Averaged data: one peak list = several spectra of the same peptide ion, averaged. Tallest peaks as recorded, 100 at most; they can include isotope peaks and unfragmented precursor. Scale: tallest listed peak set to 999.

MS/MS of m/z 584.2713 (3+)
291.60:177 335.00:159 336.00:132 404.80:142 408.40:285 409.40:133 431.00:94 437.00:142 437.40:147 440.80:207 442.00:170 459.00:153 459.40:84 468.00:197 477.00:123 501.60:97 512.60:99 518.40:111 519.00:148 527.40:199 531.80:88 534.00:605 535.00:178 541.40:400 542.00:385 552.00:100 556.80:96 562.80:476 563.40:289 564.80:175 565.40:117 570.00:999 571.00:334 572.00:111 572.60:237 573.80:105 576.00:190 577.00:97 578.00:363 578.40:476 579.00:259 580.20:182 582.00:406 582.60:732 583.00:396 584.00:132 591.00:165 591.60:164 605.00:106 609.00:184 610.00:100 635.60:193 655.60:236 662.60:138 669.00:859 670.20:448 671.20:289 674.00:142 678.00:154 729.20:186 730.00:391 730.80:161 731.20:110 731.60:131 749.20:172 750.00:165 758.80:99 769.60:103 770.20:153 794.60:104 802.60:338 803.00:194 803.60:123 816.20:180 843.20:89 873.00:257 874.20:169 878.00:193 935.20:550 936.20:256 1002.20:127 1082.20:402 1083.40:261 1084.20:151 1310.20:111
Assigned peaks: 570.00: y4, 669.00: y5 +V, 816.20: y6 +F, 437.00: y7(2+) +G, 1002.20: y8 +E, 501.60: y8(2+), 609.00: y10(2+) +SQ, 730.00: y12(2+) +LE, 534.00: b4, 749.20: b6 +SQ, 935.20: b8 +EG, 468.00: b8(2+), 1082.20: b9 +F, 541.40: b9(2+), 591.00: b10(2+) +V, 655.60: b11(2+) +E, 729.20: b12(2+) +F, 802.60: b13(2+) +M[Oxidation], 552.00: y4-H2O, 459.00: b8-H2O(2+), 582.00: b10-H2O(2+), 578.40: precursor-H2O(3+), 535.00: b4 iso1, 571.00: y4 iso1, 936.20: b8 iso1
First choice: YQLESQEGFVEFM[Oxidation]K
Match confidence: 0.99
PTMs: oxidation on M13 | Chemical formula: C79H115N17O26S | Calculated monoisotopic mass: 1749.7920 Da | Backbone bonds with an ion: 10 of 13 | Organism: Danio rerio | Residues the ladder does not order: Y1-Q2, L3-E4, S5-Q6

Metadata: The origin of the sample is Danio rerio. Ions fragmented via CID. Fragment masses are of low resolution, good to about 0.5 m/z.